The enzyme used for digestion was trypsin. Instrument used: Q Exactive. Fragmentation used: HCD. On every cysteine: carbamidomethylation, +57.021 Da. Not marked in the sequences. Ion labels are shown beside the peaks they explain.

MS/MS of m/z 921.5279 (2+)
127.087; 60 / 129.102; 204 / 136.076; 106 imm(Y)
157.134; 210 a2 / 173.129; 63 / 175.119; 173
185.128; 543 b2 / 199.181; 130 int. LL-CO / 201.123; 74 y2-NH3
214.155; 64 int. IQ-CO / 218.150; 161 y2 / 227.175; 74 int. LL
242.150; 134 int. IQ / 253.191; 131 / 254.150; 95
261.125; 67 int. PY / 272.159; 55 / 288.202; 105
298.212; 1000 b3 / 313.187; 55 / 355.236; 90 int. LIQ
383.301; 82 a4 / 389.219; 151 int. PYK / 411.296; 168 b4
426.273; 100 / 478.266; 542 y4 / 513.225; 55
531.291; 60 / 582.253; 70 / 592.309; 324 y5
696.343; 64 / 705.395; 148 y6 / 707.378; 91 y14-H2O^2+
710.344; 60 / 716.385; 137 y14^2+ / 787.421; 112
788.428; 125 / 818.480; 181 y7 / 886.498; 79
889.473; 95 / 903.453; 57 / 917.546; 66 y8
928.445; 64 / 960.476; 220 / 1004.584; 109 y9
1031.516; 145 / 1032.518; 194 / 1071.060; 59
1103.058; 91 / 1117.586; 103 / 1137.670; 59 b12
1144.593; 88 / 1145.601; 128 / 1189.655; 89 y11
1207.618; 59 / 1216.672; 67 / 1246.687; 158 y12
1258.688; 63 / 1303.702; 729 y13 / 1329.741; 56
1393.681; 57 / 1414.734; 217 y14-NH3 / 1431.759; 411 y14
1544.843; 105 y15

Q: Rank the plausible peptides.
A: ALLIQGGGQSVLLNPYKA - 0.99